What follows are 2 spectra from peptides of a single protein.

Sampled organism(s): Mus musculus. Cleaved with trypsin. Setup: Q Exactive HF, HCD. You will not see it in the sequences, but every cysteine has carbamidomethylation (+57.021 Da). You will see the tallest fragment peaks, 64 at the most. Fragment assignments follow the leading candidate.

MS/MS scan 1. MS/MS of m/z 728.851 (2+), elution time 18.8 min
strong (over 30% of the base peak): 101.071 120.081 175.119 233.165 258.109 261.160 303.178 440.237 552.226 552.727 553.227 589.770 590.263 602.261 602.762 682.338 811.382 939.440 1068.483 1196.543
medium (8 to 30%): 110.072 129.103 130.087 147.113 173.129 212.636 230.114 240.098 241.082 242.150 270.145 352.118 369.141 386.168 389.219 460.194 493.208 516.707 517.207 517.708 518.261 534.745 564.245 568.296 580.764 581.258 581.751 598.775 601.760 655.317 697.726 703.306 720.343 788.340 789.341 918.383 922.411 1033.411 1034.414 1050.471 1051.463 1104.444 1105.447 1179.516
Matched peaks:
| m/z | ion |
|---|---|
| 175.119 | y1 +R |
| 303.178 | y2 +Q |
| 440.237 | y3 +H |
| 568.296 | y4 +Q |
| 682.338 | y5 +N |
| 811.382 | y6 +E |
| 939.440 | y7 +Q |
| 1068.483 | y8 +E |
| 534.745 | y8++ |
| 1196.543 | y9 +Q |
| 598.775 | y9++ |
| 655.317 | y10++ +L |
| 261.160 | b2 +FL |
| 389.219 | b3 +Q |
| 518.261 | b4 +E |
| 922.411 | y7-NH3 |
| 1050.471 | y8-H2O |
| 1051.463 | y8-NH3 |
| 1179.516 | y9-NH3 |
| 589.770 | y9-H2O++ |
| 590.263 | y9-NH3++ |
| 233.165 | a2 |
| 720.343 | precursor-NH3++ |
| 230.114 | internal QE-CO |
| 240.098 | internal QE-H2O |
| 242.150 | internal LQ |
| 258.109 | internal QE |
| 386.168 | internal QEQ |
| 101.071 | immonium Q |
| 110.072 | immonium H |
| 120.081 | immonium F |
Peptide call: FLQEQENQHQR (99%)

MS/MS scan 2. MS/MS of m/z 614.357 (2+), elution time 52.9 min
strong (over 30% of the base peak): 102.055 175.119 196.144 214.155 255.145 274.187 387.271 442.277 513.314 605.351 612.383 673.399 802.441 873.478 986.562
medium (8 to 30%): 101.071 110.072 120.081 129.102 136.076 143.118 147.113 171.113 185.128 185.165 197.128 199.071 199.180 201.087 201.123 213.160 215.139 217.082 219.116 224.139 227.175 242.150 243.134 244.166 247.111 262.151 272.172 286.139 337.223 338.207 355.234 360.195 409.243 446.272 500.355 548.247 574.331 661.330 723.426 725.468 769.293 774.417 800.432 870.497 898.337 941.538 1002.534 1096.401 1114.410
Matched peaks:
| m/z | ion |
|---|---|
| 175.119 | y1 +R |
| 262.151 | y2 +S |
| 446.272 | y4 +AL |
| 574.331 | y5 +Q |
| 673.399 | y6 +V |
| 802.441 | y7 +E |
| 873.478 | y8 +A |
| 986.562 | y9 +L |
| 242.150 | b2 +QL |
| 355.234 | b3 +L |
| 224.139 | b2-H2O |
| 337.223 | b3-H2O |
| 338.207 | b3-NH3 |
| 409.243 | b4-NH3 |
| 101.071 | a1 |
| 214.155 | a2 |
| 605.351 | precursor-H2O++ |
| 102.055 | immonium E |
Peptide call: QLLAEVQALSR (99%)

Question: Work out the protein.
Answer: Coiled-coil domain-containing protein 88B (Ccdc88b, Q4QRL3).

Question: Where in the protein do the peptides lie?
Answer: FLQEQENQHQR (910-920), QLLAEVQALSR (1249-1259).

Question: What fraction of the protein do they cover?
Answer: Out of 1481 residues, 22; that is 1%.